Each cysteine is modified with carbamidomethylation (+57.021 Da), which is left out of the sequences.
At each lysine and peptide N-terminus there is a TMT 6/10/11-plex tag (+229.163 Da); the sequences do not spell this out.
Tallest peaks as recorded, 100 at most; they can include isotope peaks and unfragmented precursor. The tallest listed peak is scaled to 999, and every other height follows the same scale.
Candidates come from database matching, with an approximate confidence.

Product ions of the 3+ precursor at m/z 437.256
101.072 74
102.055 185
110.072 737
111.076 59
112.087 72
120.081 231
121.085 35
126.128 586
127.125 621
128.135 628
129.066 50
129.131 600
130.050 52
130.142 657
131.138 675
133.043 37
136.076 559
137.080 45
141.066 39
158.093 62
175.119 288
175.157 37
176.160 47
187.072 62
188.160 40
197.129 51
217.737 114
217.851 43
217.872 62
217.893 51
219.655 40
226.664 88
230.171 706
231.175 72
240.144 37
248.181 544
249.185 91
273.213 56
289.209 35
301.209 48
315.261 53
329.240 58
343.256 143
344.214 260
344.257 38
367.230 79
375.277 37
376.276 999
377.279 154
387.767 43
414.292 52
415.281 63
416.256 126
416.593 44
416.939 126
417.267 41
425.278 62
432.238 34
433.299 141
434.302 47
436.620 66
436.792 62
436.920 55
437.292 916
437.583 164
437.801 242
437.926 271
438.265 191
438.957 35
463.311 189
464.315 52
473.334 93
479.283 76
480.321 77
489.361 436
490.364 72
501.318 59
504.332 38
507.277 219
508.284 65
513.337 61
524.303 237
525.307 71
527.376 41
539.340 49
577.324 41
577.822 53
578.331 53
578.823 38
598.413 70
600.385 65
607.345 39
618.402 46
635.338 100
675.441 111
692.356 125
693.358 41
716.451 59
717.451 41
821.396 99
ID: NYQGELK (near certain)
Chemical formula: C53[13C]8H98N12[15N]2O17 | Theoretical neutral mass: 1308.7443 Da | Intensity explained: 51% | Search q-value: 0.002 | Source protein: Elongation factor G, mitochondrial (Gfm1, Q07803) | Residues: 373-379 | Order not shown by the fragments: none
Fragment annotation:
- immonium Q, 101.072
- immonium E, 102.055
- tag reporter, 126.128
- tag reporter, 127.125
- tag reporter, 128.135
- tag reporter, 129.131
- tag reporter, 130.142
- tag reporter, 131.138
- immonium Y, 136.076
- immonium Y M+1, 137.080
- tag ion, 230.171
- tag ion M+1, 231.175
- b1, 344.214
- y1, 376.276
- y1 M+1, 377.279
- a2, 479.283
- y2, 489.361
- y2 M+1, 490.364
- b2, 507.277
- b2 M+1, 508.284
- a3, 607.345
- y3, 618.402
- b3, 635.338
- b4, 692.356
- b4 M+1, 693.358
- b5, 821.396

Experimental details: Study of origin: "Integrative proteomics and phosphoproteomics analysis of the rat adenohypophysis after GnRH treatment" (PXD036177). Sample from Rattus norvegicus. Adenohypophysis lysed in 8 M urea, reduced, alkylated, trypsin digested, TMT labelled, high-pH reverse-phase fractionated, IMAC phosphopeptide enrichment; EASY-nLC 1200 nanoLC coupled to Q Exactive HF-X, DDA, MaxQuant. Digestion: trypsin. Precursor fragmentation: HCD.